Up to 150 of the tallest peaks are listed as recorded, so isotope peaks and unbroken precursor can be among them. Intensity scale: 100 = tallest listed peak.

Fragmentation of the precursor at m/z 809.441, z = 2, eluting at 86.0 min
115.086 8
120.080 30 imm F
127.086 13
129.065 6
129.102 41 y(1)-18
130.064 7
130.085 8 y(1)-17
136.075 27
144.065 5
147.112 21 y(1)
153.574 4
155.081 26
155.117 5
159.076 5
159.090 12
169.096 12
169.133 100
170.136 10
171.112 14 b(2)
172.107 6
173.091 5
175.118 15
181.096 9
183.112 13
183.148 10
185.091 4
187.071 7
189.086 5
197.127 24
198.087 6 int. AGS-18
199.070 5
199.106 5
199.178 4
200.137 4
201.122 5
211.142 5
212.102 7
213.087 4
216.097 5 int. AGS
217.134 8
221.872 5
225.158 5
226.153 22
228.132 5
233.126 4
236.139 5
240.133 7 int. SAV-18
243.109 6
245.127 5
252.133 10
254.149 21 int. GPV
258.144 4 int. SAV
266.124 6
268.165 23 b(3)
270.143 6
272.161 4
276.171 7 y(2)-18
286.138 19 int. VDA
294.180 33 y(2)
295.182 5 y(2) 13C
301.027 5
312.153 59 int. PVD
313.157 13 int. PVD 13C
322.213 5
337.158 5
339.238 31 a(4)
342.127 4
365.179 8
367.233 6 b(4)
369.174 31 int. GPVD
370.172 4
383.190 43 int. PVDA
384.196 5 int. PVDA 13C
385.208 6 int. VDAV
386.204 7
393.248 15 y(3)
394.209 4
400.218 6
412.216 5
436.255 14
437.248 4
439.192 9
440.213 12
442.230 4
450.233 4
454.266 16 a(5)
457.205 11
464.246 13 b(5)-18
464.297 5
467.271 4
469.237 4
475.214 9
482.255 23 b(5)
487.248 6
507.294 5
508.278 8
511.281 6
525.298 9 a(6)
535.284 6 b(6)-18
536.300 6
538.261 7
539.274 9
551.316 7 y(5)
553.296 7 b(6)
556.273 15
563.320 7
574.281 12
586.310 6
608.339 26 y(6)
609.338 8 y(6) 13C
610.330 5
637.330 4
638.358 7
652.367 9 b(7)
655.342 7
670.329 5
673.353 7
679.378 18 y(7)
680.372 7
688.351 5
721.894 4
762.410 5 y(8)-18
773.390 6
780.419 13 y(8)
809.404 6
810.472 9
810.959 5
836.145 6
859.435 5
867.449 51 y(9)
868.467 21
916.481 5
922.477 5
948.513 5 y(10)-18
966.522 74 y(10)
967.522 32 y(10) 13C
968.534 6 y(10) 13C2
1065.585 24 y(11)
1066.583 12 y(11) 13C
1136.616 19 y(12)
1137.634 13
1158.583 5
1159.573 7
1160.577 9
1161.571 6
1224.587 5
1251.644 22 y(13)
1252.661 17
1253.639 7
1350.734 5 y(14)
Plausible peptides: {"LGPVDAVVSTAGSAVFK": 0.99}
Elemental formula: C73H120N18O23
Theoretical neutral mass: 1616.8774 Da
Share of listed intensity explained: 50%
Protein match: Aklaviketone reductase (NITMOv2_2254, A0A0K2GCI7)
Species: Nitrospira moscoviensis
Neutral mass: 1616.867 Da
Order taken from the database: L1-G2, S13-A14

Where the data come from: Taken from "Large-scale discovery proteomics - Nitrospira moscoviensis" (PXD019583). Sample species: Nitrospira moscoviensis. Deep discovery proteomics of the nitrite-oxidizing bacterium Nitrospira moscoviensis grown on nitrite in a membrane bioreactor, to confirm expression of a genome-scale metabolic model. A soluble/whole-cell protein digest was split into 8 high pH reversed-phase fractions, and a membrane protein fraction was digested with five protease schemes; each was injected in duplicate. Experimental condition: run type: fraction series; strain: M-1; genome: NZ_CP011801.1; material: cells; medium: NOB mineral salts medium with nitrite; setting: membrane bioreactor, steady state; extract: soluble protein fraction, high pH reversed-phase fractionated; fraction: high pH fraction 6. enzyme=trypsin. Mass spectrometer used: Q Exactive.